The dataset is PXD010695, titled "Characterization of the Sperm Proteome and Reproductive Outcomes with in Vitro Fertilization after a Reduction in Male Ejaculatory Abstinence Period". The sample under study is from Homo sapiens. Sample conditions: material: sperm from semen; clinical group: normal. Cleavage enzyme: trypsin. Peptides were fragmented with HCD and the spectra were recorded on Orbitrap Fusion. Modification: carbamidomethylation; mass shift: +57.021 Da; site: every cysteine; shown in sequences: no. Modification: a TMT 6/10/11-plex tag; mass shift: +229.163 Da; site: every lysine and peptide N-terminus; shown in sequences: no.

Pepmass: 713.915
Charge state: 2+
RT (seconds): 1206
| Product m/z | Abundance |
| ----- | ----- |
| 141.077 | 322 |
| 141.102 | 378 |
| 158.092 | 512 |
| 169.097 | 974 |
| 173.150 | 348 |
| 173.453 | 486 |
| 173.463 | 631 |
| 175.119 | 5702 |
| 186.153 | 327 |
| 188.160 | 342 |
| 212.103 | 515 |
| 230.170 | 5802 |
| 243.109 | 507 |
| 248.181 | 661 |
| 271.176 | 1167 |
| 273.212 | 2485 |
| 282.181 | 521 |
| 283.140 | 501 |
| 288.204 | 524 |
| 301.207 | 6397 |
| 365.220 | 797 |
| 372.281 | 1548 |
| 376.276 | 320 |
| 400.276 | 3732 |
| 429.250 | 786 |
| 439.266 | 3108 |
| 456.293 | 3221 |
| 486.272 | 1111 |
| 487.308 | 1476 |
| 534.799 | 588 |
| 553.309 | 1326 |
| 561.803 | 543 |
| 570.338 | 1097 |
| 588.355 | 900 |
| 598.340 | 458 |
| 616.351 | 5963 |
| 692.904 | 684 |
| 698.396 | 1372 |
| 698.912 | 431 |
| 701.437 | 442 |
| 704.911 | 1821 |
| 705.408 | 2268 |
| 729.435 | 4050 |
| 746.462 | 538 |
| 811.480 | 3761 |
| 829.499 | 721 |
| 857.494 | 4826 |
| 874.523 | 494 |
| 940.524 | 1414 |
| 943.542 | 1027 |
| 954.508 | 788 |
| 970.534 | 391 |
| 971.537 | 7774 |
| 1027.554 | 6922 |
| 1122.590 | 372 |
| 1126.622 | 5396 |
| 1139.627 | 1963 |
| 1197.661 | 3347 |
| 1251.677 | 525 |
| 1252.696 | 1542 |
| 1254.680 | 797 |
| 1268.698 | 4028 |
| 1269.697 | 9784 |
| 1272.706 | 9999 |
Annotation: internal PA-CO at 141.10, y1-NH3+ at 158.09, internal PA at 169.10, y1+ at 175.12, internal NP at 212.10, cleaved tag at 230.17, internal QN at 243.11, y2-NH3+ at 271.18, a1+ at 273.21, internal PAI at 282.18, internal NPA at 283.14, y2+ at 288.20, b1+ at 301.21, a2+ at 372.28, b2+ at 400.28, y4-NH3+ at 439.27, y4+ at 456.29, b3+ at 487.31, y5-NH3+ at 553.31, y5+ at 570.34, a4+ at 588.36, b4-H2O+ at 598.34, b4+ at 616.35, y6+ at 698.40, a5+ at 701.44, prec-H2O++ at 704.91, prec-NH3++ at 705.41, b5+ at 729.44, y7+ at 811.48, a6+ at 829.50, b6+ at 857.49, y8+ at 940.52, a7+ at 943.54, b7-NH3+ at 954.51, b7+ at 971.54, y9+ at 1027.55, y10+ at 1126.62, b9+ at 1139.63
Top hit: AVSELQNPAIR
Confidence: very high, 99%
Competing matches: n/a
Formula: C59[13C]4H108N17[15N]O19 | Calculated monoisotopic mass: 1425.8143 Da | Source protein: Dynein axonemal heavy chain 17 (DNAH17, Q9UFH2) | Position in protein: 1349-1359 | Organism: Homo sapiens | Precursor neutral mass: 1425.815 Da | Order taken from the database: P8-A9